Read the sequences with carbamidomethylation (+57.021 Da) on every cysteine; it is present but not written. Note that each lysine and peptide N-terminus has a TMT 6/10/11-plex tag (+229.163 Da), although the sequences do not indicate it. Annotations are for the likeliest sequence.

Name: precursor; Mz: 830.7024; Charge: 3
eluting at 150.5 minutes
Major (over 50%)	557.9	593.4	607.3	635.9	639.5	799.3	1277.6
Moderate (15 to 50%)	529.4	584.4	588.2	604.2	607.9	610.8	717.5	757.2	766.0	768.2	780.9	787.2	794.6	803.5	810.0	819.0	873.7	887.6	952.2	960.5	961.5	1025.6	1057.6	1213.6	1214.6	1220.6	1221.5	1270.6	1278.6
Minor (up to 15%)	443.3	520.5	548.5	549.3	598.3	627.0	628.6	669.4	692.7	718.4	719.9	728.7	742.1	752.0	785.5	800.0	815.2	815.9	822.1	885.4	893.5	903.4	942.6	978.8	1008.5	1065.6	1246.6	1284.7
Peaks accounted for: 443.3 b5^2, 529.4 b7^2, 557.9 b8^2, 588.2 y5, 607.3 b9^2, 610.8 y10^2, 627.0 b10-H2O^2, 628.6 b3, 635.9 b10^2, 639.5 y11^2, 717.5 y13^2 or y6, 766.0 b12^2, 785.5 b13-H2O^2, 794.6 b13^2 or y15-H2O^2, 803.5 y15^2, 885.4 b5, 887.6 b14^2, 903.4 y7, 952.2 b15^2, 960.5 y8, 961.5 y8 13C, 1025.6 b16^2, 1057.6 b7, 1213.6 b9, 1214.6 b9 13C, 1220.6 y10, 1221.5 y10 13C, 1270.6 b10, 1277.6 y11, 1278.6 y11 13C
Proposed sequence: HTCEQGDGVGPYGWEFHDGL
Probability: 0.99
Other candidates: none
Molecular formula: C107[13C]4H153N28[15N]O35S; Calculated monoisotopic mass: 2489.0909 Da; Mass error: -2.2 ppm; Backbone bonds with an ion: 11 of 19; Protein match: Mannosyl-oligosaccharide glucosidase (Mogs, O88941); Species: Rattus norvegicus; Termini: one end was not made by the enzyme; Order not fixed by the main ion series: H1-C3, E4-Q5, G6-D7, P11-Y12, H17-L20

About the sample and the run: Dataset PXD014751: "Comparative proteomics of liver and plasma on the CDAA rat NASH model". The sample originates from Rattus norvegicus. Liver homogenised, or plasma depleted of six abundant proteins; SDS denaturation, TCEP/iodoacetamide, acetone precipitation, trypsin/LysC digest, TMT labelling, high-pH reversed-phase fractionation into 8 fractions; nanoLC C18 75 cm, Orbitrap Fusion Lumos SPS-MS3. Sample details: strain: Han Wistar (RjHan:WI); time: 12 weeks on diet; diet: CDAA and CSAA animals mixed in one TMT plex. Proteolysis: trypsin. The fragmentation method was CID, and the measurements were made on Orbitrap Fusion Lumos. Fragment masses are of low resolution, good to about 0.5 m/z.